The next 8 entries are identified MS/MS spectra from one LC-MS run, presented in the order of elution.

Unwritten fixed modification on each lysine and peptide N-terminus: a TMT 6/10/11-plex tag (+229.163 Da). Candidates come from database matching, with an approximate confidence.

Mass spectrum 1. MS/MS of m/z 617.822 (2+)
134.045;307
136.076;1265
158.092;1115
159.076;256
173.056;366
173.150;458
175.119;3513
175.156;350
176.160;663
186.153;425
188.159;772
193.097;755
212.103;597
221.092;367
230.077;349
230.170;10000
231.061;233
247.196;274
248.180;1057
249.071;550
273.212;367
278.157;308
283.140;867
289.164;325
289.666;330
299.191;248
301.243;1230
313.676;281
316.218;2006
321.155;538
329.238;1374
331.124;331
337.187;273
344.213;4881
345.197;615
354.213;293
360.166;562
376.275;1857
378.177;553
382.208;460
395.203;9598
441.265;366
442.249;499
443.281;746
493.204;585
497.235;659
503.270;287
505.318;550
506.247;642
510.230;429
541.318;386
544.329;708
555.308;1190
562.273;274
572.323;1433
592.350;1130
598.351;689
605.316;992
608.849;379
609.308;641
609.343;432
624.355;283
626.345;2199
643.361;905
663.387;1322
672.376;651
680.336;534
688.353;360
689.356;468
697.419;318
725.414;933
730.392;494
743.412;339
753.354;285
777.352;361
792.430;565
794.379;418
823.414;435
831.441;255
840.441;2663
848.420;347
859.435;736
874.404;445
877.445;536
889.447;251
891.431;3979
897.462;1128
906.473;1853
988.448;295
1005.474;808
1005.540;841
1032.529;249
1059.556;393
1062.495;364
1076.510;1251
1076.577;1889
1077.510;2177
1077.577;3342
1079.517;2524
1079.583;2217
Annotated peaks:
175.119,y1 +R
395.203,y3 +GY
510.230,y4 +D
680.336,y6 +AV
794.379,y7 +N
891.431,y8 +P
344.213,b1 +N
441.265,b2 +P
555.308,b3 +N
626.345,b4 +A
725.414,b5 +V
840.441,b6 +D
897.462,b7 +G
158.092,y1-NH3
321.155,y2-NH3
378.177,y3-NH3
493.204,y4-NH3
777.352,y7-NH3
874.404,y8-NH3
823.414,b6-NH3
316.218,a1
598.351,a4
697.419,a5
283.140,PNA internal
382.208,PNAV internal
497.235,PNAVD internal
136.076,immonium Y
230.170,intact tag
Assignment: NPNAVDGYR, secure
Formula: C50[13C]4H84N15[15N]O17
Calculated monoisotopic mass: 1233.6305 Da
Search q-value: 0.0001
Order not fixed by the main ion series: none

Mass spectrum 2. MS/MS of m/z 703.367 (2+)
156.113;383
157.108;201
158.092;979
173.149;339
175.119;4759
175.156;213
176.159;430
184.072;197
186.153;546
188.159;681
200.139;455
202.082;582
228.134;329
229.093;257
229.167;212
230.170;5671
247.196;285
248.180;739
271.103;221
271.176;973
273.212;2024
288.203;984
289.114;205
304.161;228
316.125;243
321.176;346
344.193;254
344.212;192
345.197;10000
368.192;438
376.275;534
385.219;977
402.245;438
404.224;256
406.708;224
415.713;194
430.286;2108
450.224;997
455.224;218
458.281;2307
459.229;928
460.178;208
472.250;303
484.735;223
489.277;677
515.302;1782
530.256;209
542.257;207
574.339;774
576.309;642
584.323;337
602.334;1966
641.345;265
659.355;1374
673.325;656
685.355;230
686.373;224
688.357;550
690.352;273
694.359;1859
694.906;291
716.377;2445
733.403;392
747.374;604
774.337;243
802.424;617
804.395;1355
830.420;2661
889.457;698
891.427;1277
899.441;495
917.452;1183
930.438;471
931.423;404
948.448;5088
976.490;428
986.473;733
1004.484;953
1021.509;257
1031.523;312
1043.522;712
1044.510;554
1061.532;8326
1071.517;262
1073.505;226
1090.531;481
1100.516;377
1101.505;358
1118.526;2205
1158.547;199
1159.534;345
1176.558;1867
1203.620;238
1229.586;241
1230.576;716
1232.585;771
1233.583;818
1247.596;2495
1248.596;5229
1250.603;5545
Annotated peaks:
175.119,y1 +R
288.203,y2 +L
402.245,y3 +N
489.277,y4 +S
576.309,y5 +S
690.352,y6 +N
747.374,y7 +G
804.395,y8 +G
891.427,y9 +S
948.448,y10 +G
1061.532,y11 +I
345.197,b1 +D
458.281,b2 +I
515.302,b3 +G
602.334,b4 +S
659.355,b5 +G
716.377,b6 +G
830.420,b7 +N
917.452,b8 +S
1004.484,b9 +S
1118.526,b10 +N
157.108,y1-H2O
158.092,y1-NH3
271.176,y2-NH3
385.219,y3-NH3
472.250,y4-NH3
673.325,y6-NH3
930.438,y10-H2O
931.423,y10-NH3
1043.522,y11-H2O
1044.510,y11-NH3
584.323,b4-H2O
641.345,b5-H2O
899.441,b8-H2O
986.473,b9-H2O
1100.516,b10-H2O
1101.505,b10-NH3
430.286,a2
574.339,a4
802.424,a7
889.457,a8
976.490,a9
1090.531,a10
694.359,parent-H2O²⁺
184.072,NS-H2O internal
200.139,NL-CO internal
202.082,NS internal
228.134,NL internal
229.093,GGN internal
271.103,NSS-H2O internal
289.114,NSS internal
316.125,SGGN internal
230.170,intact tag
Assignment: DIGSGGNSSNLR, secure
Formula: C53[13C]4H97N18[15N]O22
Calculated monoisotopic mass: 1404.7160 Da
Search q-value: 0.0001
Order not fixed by the main ion series: none

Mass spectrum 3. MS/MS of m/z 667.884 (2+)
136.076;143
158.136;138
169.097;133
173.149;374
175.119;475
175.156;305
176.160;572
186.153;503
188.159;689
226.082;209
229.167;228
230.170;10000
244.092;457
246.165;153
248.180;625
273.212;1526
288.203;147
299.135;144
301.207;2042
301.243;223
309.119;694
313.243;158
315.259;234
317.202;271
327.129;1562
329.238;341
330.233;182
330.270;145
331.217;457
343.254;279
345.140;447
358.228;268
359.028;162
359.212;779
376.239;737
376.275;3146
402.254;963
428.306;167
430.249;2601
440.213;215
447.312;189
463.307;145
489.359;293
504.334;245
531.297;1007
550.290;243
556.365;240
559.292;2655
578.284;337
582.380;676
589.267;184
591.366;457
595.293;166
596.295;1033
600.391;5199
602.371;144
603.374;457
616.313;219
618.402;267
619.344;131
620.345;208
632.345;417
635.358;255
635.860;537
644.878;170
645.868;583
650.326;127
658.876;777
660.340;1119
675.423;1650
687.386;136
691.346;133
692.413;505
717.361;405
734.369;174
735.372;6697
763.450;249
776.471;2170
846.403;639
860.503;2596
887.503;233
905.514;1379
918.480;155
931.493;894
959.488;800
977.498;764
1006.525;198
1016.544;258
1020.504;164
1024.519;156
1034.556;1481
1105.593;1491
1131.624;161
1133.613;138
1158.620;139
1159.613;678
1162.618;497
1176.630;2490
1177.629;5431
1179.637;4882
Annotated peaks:
376.275,y1 +K
620.345,y3 +ED
735.372,y4 +D
1006.525,y7 +VAT
329.238,b1 +V
428.306,b2 +V
600.391,b4 +AT
959.488,b7 +DED
717.361,y4-H2O
582.380,b4-H2O
301.243,a1
931.493,a7
658.876,parent-H2O²⁺
230.170,intact tag
Assignment: VVATDEDK, probable
Formula: C52[13C]8H101N11[15N]2O20
Calculated monoisotopic mass: 1333.7495 Da
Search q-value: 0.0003
Order not fixed by the main ion series: A3-T4, E6-D7

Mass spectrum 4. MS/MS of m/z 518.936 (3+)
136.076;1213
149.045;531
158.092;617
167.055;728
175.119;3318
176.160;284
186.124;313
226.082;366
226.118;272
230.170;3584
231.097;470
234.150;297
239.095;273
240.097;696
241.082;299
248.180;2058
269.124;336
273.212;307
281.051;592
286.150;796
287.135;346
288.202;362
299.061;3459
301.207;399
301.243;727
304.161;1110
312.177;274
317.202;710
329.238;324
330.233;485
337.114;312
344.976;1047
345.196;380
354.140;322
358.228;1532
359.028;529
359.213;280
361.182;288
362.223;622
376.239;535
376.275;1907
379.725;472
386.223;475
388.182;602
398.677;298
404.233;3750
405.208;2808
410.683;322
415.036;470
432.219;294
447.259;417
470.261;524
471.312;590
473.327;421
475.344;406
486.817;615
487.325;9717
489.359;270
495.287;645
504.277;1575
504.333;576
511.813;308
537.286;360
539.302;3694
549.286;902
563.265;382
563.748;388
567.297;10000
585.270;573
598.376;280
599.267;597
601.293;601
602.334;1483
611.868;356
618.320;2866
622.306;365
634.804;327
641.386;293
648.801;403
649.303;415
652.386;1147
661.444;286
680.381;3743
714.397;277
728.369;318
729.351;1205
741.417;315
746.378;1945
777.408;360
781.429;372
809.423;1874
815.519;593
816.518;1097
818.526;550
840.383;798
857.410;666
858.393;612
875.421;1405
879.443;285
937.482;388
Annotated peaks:
175.119,y1 +R
304.161,y2 +E
405.208,y3 +T
504.277,y4 +V
618.320,y5 +N
746.378,y6 +Q
875.421,y7 +E
317.202,b1 +S
404.233,b2 +S
567.297,b3 +Y
680.381,b4 +I
809.423,b5 +E
937.482,b6 +Q
158.092,y1-NH3
286.150,y2-H2O
287.135,y2-NH3
388.182,y3-NH3
601.293,y5-NH3
728.369,y6-H2O
729.351,y6-NH3
857.410,y7-H2O
858.393,y7-NH3
386.223,b2-H2O
549.286,b3-H2O
376.239,a2
539.302,a3
652.386,a4
781.429,a5
231.097,TE internal
136.076,immonium Y
230.170,intact tag
Assignment: SSYIEQNVTER, secure
Formula: C63[13C]4H108N17[15N]O24
Calculated monoisotopic mass: 1553.7888 Da
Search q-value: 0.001
Order not fixed by the main ion series: none

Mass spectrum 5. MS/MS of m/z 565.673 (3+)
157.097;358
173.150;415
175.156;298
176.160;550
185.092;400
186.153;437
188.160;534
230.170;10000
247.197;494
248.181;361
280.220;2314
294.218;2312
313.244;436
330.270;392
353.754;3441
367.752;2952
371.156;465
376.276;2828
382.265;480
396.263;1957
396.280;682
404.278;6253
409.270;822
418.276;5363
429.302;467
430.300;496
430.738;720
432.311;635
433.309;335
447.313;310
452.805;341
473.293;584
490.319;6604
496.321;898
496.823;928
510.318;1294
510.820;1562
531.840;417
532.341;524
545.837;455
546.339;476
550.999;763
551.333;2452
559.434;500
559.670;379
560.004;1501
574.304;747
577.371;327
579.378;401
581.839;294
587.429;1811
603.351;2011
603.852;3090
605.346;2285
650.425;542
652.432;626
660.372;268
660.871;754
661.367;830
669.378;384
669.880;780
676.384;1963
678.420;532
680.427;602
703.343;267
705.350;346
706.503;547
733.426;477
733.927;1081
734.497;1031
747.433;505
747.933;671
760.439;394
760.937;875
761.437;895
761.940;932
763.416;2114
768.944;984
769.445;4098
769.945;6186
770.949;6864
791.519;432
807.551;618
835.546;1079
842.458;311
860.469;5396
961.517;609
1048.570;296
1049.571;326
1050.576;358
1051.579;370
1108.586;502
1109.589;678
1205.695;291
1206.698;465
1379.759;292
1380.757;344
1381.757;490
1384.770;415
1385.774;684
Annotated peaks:
376.276,y1 +K
490.319,y2 +N
605.346,y3 +D
676.384,y4 +A
763.416,y5 +S
860.469,y6 +P
430.738,y6²⁺
961.517,y7 +T
1108.586,y8 +F
587.429,b1 +K
294.218,b1²⁺
734.497,b2 +F
367.752,b2²⁺
835.546,b3 +T
418.276,b3²⁺
510.318,b5²⁺ +PS
545.837,b6²⁺ +A
1205.695,b7 +D
603.351,b7²⁺
660.372,b8²⁺ +N
473.293,y2-NH3
842.458,y6-H2O
409.270,b3-H2O²⁺
559.434,a1
706.503,a2
807.551,a3
559.670,parent-H2O³⁺
371.156,PSAD internal
230.170,intact tag
510.820,b5²⁺ iso1
546.339,b6²⁺ iso1
1109.589,y8 iso1
Assignment: KFTPSADNK, secure
Formula: C68[13C]12H130N15[15N]3O21
Calculated monoisotopic mass: 1693.9972 Da
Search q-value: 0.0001
Order not fixed by the main ion series: none

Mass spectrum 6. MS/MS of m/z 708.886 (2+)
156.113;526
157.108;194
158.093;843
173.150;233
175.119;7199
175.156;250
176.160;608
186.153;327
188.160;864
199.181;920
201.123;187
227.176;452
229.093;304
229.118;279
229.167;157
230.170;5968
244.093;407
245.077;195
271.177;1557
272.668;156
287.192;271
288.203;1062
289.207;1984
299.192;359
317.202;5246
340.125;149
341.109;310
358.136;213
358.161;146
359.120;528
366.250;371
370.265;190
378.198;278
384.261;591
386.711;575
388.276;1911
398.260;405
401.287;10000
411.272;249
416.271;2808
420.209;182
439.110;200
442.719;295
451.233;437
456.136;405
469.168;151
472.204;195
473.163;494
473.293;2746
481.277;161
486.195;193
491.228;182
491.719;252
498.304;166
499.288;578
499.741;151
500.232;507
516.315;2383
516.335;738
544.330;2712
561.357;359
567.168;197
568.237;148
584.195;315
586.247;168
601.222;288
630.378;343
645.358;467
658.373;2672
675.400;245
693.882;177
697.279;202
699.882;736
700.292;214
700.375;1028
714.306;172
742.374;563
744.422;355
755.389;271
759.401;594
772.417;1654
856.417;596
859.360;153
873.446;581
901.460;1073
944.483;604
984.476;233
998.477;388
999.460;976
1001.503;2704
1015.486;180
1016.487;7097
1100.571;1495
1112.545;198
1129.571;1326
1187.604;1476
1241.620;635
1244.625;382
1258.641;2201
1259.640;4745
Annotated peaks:
175.119,y1 +R
288.203,y2 +I
401.287,y3 +L
516.315,y4 +D
645.358,y5 +E
759.401,y6 +N
873.446,y7 +N
944.483,y8 +A
1001.503,y9 +G
1100.571,y10 +V
317.202,b1 +S
416.271,b2 +V
473.293,b3 +G
544.330,b4 +A
658.373,b5 +N
772.417,b6 +N
901.460,b7 +E
1016.487,b8 +D
1129.571,b9 +L
157.108,y1-H2O
158.093,y1-NH3
271.177,y2-NH3
384.261,y3-NH3
498.304,y4-H2O
499.288,y4-NH3
742.374,y6-NH3
856.417,y7-NH3
984.476,y9-NH3
398.260,b2-H2O
755.389,b6-NH3
998.477,b8-H2O
999.460,b8-NH3
1112.545,b9-NH3
289.207,a1
388.276,a2
516.335,a4
630.378,a5
744.422,a6
699.882,parent-H2O²⁺
700.375,parent-NH3²⁺
199.181,LI-CO internal
201.123,DL-CO internal
227.176,LI internal
229.093,NN internal
229.118,DL internal
244.093,NE internal
245.077,ED internal
340.125,NNE-H2O internal
341.109,NED-H2O internal
358.136,NNE internal
358.161,EDL internal
359.120,NED internal
472.204,NEDL internal
473.163,NNED internal
230.170,intact tag
Assignment: SVGANNEDLIR, secure
Formula: C56[13C]4H102N17[15N]O21
Calculated monoisotopic mass: 1415.7571 Da
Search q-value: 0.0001
Order not fixed by the main ion series: none

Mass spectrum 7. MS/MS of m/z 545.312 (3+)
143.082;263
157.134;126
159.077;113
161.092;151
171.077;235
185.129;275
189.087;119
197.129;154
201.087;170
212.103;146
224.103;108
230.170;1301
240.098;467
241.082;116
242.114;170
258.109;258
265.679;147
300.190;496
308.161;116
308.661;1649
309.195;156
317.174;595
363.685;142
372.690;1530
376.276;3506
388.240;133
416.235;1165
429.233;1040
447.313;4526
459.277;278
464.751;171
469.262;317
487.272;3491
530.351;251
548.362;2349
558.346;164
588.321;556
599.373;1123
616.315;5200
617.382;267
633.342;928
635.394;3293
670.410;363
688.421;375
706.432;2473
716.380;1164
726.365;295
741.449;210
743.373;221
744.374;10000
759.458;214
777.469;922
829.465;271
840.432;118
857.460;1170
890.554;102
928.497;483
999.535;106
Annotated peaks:
376.276,y1 +K
447.313,y2 +A
548.362,y3 +T
635.394,y4 +S
706.432,y5 +A
777.469,y6 +A
890.554,y7 +L
416.235,b2 +GE
487.272,b3 +A
616.315,b4 +E
744.374,b5 +Q
857.460,b6 +L
928.497,b7 +A
999.535,b8 +A
530.351,y3-H2O
265.679,y3-H2O²⁺
617.382,y4-H2O
309.195,y4-H2O²⁺
688.421,y5-H2O
759.458,y6-H2O
469.262,b3-H2O
726.365,b5-H2O
840.432,b6-NH3
388.240,a2
459.277,a3
588.321,a4
716.380,a5
829.465,a6
143.082,AA internal
157.134,LA-CO internal
159.077,AS internal
161.092,ST-CO internal
171.077,ST-H2O internal
185.129,LA internal
189.087,ST internal
201.087,EA internal
240.098,EQ-H2O internal
258.109,EQ internal
230.170,intact tag
Assignment: GEAEQLAASTAK, secure
Formula: C64[13C]8H122N16[15N]2O24
Calculated monoisotopic mass: 1632.9088 Da
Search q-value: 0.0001
Order not fixed by the main ion series: G1-E2

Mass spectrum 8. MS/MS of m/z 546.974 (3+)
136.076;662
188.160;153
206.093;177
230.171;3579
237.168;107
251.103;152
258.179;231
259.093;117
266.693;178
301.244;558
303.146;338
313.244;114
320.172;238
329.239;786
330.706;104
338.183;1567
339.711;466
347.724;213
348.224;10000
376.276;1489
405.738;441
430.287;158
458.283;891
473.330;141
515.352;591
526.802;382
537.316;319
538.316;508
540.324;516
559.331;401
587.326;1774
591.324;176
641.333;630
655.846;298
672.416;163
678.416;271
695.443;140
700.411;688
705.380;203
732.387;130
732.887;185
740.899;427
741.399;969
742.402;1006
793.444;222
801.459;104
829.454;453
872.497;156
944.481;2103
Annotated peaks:
376.276,y1 +K
266.693,y2²⁺ +R
695.443,y3 +Y
348.224,y3²⁺
405.738,y4²⁺ +D
526.802,y6²⁺ +LE
591.324,y7²⁺ +E
655.846,y8²⁺ +E
329.239,b1 +V
458.283,b2 +E
587.326,b3 +E
700.411,b4 +L
829.454,b5 +E
944.481,b6 +D
515.352,y2-NH3
258.179,y2-NH3²⁺
678.416,y3-NH3
339.711,y3-NH3²⁺
793.444,y4-NH3
301.244,a1
430.287,a2
559.331,a3
672.416,a4
801.459,a5
259.093,EE internal
320.172,YR internal
136.076,immonium Y
230.171,intact tag
Assignment: VEELEDYRK, secure
Formula: C67[13C]8H121N15[15N]2O23
Calculated monoisotopic mass: 1637.9030 Da
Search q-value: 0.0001
Order not fixed by the main ion series: none

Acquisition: The sample under study is from Drosophila melanogaster. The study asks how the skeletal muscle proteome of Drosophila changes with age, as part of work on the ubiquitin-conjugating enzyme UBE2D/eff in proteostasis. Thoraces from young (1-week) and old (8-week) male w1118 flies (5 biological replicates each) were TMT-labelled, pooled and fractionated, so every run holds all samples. Conditions of this sample: run type: fraction series; strain: w1118; material: thorax (skeletal muscle), male; mixed conditions: age 1 week and 8 weeks; fraction: 6. Protease for the digest: trypsin. Which instrument and fragmentation? Orbitrap Fusion and HCD.